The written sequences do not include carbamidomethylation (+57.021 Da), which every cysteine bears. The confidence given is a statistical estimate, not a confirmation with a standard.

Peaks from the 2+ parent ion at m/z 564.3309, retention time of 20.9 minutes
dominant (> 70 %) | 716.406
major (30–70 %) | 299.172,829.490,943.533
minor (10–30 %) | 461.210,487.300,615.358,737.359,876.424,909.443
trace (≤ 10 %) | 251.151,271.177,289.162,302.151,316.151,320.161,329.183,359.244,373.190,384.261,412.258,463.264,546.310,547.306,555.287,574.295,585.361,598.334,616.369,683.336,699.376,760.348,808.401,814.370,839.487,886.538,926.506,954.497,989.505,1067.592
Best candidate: ALNITQQIAR (high)
Theoretical neutral mass: 1126.6459 Da | Error: +1.2 ppm | Bond coverage: 6 of 9 | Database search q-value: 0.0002 | Protein match: non-specific serine/threonine protein kinase (MXAN_6043, Q1CZJ5) | Location: 131-140
Annotated peaks: 271.177 -> a3; 299.172 -> b3; 329.183 -> internal NIT; 359.244 -> y3; 384.261 -> a4; 412.258 -> b4; 463.264 -> y8-H2O^2; 487.300 -> y4; 598.334 -> y5-NH3; 615.358 -> y5; 699.376 -> y6-NH3; 716.406 -> y6; 829.490 -> y7; 926.506 -> y8-NH3; 943.533 -> y8

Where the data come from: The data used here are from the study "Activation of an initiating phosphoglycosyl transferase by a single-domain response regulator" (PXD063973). The sample derives from Myxococcus xanthus DK 1622. Recorded for this sample: strain: DK1622 background; material: cells. Digested with trypsin. Spectra were recorded on Orbitrap Exploris 480 using HCD fragmentation.